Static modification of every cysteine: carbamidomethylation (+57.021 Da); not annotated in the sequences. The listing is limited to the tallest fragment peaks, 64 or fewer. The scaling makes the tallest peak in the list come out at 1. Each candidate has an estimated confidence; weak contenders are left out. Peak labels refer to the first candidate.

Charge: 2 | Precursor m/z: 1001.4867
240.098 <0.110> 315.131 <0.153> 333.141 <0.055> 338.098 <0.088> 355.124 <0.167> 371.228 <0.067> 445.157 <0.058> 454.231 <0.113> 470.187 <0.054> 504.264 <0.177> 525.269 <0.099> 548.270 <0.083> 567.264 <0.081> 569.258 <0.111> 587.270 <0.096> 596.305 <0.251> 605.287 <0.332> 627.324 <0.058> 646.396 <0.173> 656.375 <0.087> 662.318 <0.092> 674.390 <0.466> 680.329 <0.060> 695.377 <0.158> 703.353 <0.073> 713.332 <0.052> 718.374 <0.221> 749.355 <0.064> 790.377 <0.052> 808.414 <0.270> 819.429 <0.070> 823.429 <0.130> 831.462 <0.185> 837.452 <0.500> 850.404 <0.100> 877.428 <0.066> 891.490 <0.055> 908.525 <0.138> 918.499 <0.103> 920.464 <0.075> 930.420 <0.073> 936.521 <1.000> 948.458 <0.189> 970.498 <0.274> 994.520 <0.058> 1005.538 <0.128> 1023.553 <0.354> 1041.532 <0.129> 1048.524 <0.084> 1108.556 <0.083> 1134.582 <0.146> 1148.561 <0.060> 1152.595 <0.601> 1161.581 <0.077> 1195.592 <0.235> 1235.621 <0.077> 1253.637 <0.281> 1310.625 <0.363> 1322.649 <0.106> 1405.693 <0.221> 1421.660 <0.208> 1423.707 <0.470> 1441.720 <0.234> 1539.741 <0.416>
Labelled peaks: y3+ +QDA = 333.14, b6+ = 674.39, b7+ +Y = 837.45, b8+ +V = 936.52, b9+ +S = 1023.55, b10+ +E = 1152.60, b11+ +T = 1253.64, b11++ = 627.32, b13+ +ST = 1441.72, y3-H2O+ = 315.13, y4-NH3+ = 445.16, b6-H2O+ = 656.38, b9-H2O+ = 1005.54, b10-H2O+ = 1134.58, b13-H2O+ = 1423.71, b17-NH3++ = 948.46, a6+ = 646.40, a8+ = 908.53
Assignment: KFLDGIYVSETSTVEQDA (90%)
Modifications: none | Monoisotopic mass: 2000.9579 Da | Precursor mass error: +0.5 ppm | Backbone bonds with an ion: 8 of 17 | Protein match: 60S ribosomal protein L9, putative (BN1205_032480, B9PT01) | Location: 173-190 | Organism: Toxoplasma gondii | Neutral mass: 2000.959 Da
Apparently also in the isolation window: TVDFTQDSNYLLTGGQDK (2+), giving y6+ = 605.29, y7+ = 718.37, y8+ = 831.46, y9+ = 994.52, y11+ = 1195.59, y12+ = 1310.63, y14+ = 1539.74

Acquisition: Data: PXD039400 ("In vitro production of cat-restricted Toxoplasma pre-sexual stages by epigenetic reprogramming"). Organisms in this study: Homo sapiens and Toxoplasma gondii RH. Proteolysis: trypsin. The peptides were measured on Q Exactive HF.